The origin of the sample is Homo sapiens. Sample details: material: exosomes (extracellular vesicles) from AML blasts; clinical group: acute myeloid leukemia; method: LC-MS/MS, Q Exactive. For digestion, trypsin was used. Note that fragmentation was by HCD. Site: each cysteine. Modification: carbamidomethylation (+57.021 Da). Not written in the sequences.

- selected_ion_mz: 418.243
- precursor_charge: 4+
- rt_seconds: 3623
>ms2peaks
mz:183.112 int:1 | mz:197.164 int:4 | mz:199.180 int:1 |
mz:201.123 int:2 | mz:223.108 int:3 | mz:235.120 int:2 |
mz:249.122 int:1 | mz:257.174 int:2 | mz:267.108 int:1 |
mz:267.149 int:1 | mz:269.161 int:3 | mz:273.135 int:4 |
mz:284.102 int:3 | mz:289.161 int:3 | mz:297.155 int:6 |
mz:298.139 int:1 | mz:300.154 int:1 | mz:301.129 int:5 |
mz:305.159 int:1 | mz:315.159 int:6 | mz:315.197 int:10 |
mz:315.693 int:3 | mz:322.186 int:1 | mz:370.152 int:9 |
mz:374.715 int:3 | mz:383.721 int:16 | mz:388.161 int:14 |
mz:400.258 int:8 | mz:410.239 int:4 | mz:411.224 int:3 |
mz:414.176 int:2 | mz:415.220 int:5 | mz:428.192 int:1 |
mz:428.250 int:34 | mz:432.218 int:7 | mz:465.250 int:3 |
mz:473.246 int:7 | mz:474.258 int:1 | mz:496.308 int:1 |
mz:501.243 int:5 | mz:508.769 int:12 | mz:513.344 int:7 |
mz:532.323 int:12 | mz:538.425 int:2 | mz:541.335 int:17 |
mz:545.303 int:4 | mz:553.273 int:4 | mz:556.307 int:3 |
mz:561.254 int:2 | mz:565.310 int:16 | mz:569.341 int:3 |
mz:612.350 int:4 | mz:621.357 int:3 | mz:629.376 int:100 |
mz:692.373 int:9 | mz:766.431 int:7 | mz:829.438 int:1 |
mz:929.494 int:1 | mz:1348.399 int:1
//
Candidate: KADLILSYHPPIFR
Confidence: very high
Modifications: none
Molecular formula: C80H124N20O19
Calculated monoisotopic mass: 1668.9352 Da
Intensity explained: 76%
Protein match: NIF3-like protein 1 (NIF3L1, Q9GZT8)
Organism: Homo sapiens
Precursor neutral mass: 1668.943 Da
Peak identities: {"322.186": "y2", "532.323": "y4", "629.376": "y5", "315.197": "y5(2+)", "766.431": "y6", "383.721": "y6(2+)", "929.494": "y7", "465.250": "y7(2+)", "508.769": "y8(2+)", "565.310": "y9(2+)", "428.250": "b4", "541.335": "b5", "305.159": "y2-17", "612.350": "y5-17", "556.307": "y9-18(2+)", "183.112": "b2-17", "297.155": "b3-18", "298.139": "b3-17", "410.239": "b4-18", "411.224": "b4-17", "400.258": "a4", "201.123": "LS internal", "235.120": "HP internal", "273.135": "YH-28 internal", "300.154": "ADL internal", "301.129": "YH internal", "370.152": "SYH-18 internal", "388.161": "SYH internal", "501.243": "LSYH internal"}